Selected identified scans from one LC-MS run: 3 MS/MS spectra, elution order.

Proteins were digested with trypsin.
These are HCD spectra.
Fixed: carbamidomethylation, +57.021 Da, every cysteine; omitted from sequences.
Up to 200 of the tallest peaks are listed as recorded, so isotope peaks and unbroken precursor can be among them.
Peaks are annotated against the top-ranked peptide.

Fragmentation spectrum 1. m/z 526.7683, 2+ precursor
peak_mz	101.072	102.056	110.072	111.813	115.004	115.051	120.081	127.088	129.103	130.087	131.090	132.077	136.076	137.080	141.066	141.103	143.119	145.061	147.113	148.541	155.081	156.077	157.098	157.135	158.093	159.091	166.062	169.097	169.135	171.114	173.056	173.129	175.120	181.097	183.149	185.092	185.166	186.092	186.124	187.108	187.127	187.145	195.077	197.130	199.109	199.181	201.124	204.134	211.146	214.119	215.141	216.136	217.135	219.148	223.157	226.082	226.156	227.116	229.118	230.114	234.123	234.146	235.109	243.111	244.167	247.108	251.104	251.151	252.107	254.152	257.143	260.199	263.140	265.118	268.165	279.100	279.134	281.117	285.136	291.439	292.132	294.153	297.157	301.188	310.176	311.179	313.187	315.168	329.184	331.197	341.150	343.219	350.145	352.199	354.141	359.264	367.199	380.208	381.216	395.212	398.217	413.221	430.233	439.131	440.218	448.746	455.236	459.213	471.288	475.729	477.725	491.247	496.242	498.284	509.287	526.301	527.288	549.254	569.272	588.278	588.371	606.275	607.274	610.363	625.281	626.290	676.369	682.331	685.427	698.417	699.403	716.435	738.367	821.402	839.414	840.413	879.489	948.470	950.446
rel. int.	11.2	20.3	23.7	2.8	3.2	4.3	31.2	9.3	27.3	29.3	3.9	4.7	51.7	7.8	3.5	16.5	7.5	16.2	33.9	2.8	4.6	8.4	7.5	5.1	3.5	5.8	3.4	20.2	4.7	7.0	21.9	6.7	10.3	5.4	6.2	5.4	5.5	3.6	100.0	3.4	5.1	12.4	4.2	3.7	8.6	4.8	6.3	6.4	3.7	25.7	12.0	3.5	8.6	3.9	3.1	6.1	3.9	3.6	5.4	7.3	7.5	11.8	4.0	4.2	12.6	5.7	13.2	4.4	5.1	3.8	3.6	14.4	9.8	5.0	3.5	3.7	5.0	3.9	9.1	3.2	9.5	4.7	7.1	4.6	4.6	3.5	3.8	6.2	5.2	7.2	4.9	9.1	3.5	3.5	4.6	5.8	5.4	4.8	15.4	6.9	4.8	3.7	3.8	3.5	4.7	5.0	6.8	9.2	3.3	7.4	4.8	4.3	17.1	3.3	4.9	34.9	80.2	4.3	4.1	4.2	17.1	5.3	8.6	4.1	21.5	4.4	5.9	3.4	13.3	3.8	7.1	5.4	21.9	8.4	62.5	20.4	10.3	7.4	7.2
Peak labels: imm. E (102.056) | imm. F (120.081) | y1-H2O (129.103) | y1-NH3 (130.087) | y1-NH3 isotope (131.090) | y1 (147.113) | a2 (186.124) | a2 isotope (187.127) | b2 (214.119) | y2-H2O (216.136) | y2 (234.146) | b3-H2O (297.157) | b3 (315.168) | y3 (381.216) | int(TLED) (459.213) | y4 (496.242) | y5-H2O (607.274) | y5 (625.281) | y5 isotope (626.290) | y6 (738.367) | y7-H2O (821.402) | y7 (839.414) | y7 isotope (840.413)
Best match: NVTLEDFSK
Certainty: secure
Modifications: none; Molecular formula: C46H73N11O17; Termini: one end was not made by the enzyme; Residues the ladder does not order: N1-V2

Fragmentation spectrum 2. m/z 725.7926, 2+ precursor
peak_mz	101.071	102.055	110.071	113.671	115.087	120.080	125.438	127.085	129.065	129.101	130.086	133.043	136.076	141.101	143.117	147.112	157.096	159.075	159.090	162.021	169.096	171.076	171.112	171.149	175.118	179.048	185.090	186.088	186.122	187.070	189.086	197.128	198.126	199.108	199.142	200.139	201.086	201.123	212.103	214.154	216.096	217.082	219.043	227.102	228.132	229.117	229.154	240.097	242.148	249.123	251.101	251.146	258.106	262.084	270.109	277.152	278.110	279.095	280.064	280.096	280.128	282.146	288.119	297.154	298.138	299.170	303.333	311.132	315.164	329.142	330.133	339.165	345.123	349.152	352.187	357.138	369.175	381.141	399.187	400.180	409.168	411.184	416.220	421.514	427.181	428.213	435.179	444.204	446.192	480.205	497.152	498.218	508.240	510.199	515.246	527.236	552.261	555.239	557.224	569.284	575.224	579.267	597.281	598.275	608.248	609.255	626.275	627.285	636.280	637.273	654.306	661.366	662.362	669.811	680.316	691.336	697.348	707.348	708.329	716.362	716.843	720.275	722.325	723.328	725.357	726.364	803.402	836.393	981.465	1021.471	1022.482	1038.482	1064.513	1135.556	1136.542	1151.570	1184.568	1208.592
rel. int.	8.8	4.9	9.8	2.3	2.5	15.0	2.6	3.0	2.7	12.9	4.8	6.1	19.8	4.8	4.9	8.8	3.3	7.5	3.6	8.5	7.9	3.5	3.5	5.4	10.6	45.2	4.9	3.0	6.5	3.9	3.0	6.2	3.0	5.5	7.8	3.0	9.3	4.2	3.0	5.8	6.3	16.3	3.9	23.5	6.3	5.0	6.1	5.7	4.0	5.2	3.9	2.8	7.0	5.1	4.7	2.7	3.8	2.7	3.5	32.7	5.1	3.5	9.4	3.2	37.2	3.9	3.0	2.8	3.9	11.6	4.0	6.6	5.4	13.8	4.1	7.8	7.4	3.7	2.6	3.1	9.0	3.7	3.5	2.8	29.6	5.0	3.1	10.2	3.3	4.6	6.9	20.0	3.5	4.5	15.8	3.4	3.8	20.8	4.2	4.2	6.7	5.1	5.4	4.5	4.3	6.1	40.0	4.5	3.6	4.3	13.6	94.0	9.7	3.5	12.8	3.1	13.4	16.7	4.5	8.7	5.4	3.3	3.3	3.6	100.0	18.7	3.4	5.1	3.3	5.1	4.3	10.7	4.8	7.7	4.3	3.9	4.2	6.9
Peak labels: imm. Q (101.071) | imm. E (102.055) | imm. F (120.080) | imm. C(cam) (133.043) | imm. Y (136.076) | y1 (179.048) | a2 (189.086) | b2 (217.082) | y2-H2O (262.084) | b3-H2O (270.109) | y2 (280.096) | b3 (288.119) | b4-H2O (357.138) | y3 (381.141) | b5 (446.192) | y4-H2O (510.199) | b6-H2O (557.224) | b6 (575.224)
Best match: TDASAEYGQFTTC
Certainty: secure
Modifications: only the fixed ones; Molecular formula: C60H87N15O25S; Termini: one end was not made by the enzyme; Residues the ladder does not order: T1-D2, S4-A5, Y7-F10

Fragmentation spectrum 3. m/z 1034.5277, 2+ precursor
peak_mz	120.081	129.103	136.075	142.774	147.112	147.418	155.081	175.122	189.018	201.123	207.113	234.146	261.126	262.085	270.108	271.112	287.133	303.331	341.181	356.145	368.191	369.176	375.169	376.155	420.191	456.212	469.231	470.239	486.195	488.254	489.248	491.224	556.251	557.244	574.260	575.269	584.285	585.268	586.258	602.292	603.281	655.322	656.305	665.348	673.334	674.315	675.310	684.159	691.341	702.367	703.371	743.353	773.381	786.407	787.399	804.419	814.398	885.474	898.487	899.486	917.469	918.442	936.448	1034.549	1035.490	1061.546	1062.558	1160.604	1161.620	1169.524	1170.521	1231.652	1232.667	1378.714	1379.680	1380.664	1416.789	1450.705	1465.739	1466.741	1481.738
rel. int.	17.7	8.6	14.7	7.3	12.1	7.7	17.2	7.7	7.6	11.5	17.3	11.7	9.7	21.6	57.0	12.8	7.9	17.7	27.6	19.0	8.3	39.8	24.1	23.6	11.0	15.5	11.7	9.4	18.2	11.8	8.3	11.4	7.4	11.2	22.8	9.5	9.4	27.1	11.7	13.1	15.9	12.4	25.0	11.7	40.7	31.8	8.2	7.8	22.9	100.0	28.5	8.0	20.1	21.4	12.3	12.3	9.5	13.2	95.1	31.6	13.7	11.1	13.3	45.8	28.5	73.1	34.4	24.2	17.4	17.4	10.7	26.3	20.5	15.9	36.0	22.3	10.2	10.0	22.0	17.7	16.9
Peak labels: imm. F (120.081) | y1-H2O (129.103) | imm. Y (136.075) | y1 (147.112) | a2 (207.113) | y2 (234.146) | int(PGD) (270.108) | int(PGD) isotope (271.112) | int(PEE) (356.145) | int(PGDV) (369.176) | int(PEEI) (469.231) | b5-H2O (486.195) | b6-H2O (585.268) | b6 (603.281) | int(PVPEEI) (665.348) | y6 (702.367) | y6 isotope (703.371) | y8 (898.487) | y8 isotope (899.486) | y17++ (917.469) | y9 (1061.546) | y9 isotope (1062.558) | y10 (1160.604) | y11 (1231.652) | y12 (1378.714) | y13 (1465.739) | y13 isotope (1466.741)
Best match: SFPGDVSFAVYPVPEEISK
Certainty: probable
Modifications: none; Molecular formula: C97H142N20O30; Termini: one end was not made by the enzyme; Residues the ladder does not order: S1-F2, P3-V6, P12-V13, P14-I17